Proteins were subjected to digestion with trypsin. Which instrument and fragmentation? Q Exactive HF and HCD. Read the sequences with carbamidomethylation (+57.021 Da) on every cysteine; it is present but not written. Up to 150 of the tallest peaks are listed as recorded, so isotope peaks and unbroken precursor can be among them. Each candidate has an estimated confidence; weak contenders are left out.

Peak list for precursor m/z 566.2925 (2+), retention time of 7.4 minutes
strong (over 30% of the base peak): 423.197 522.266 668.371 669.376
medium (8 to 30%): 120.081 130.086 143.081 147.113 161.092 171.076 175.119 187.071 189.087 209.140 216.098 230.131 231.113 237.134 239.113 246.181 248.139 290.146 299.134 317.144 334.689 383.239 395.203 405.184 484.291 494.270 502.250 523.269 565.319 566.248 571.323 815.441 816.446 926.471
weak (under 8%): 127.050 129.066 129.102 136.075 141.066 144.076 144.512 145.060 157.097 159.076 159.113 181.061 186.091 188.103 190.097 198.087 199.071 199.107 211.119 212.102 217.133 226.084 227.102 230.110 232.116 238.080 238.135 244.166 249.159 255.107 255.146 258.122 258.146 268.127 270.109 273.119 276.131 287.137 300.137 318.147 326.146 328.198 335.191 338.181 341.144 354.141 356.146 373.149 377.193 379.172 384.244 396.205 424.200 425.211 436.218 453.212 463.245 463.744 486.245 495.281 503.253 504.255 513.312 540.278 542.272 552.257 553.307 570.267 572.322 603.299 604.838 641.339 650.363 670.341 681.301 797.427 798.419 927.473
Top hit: TSQFPSTHVK (high, 99%)
Mods: none | Theoretical neutral mass: 1130.5720 Da | Precursor error: -1.4 ppm | Bonds covered: 8 of 9 | Measured neutral mass: 1130.570 Da
What each peak is: 120.08 Imm-F, 129.10 y1-H2O, 130.09 y1-NH3, 147.11 y1, 161.09 a2, 171.08 b2-H2O, 188.10 internal-SQ-CO, 189.09 b2, 198.09 internal-SQ-H2O, 209.14 internal-HV-CO, 211.12 internal-TH-CO, 216.10 internal-SQ, 237.13 internal-HV, 238.14 internal-HV isotope, 239.11 internal-TH, 246.18 y2, 248.14 internal-QF-CO, 276.13 internal-QF, 299.13 b3-H2O, 300.14 b3-H2O isotope, 317.14 b3, 318.15 b3 isotope, 326.15 internal-STH, 334.69 y6^2+, 335.19 y6^2+ isotope, 338.18 internal-THV, 383.24 y3, 384.24 y3 isotope, 423.20 internal-PSTH, 424.20 internal-PSTH isotope, 425.21 internal-STHV, 463.25 y8-H2O^2+, 463.74 y8-NH3^2+, 484.29 y4, 522.27 internal-PSTHV, 523.27 internal-PSTHV isotope, 553.31 y5-H2O, 571.32 y5, 572.32 y5 isotope, 650.36 y6-H2O, 668.37 y6, 669.38 y6 isotope, 797.43 y7-H2O, 798.42 y7-NH3, 815.44 y7, 816.45 y7 isotope, 926.47 y8-NH3, 927.47 y8-NH3 isotope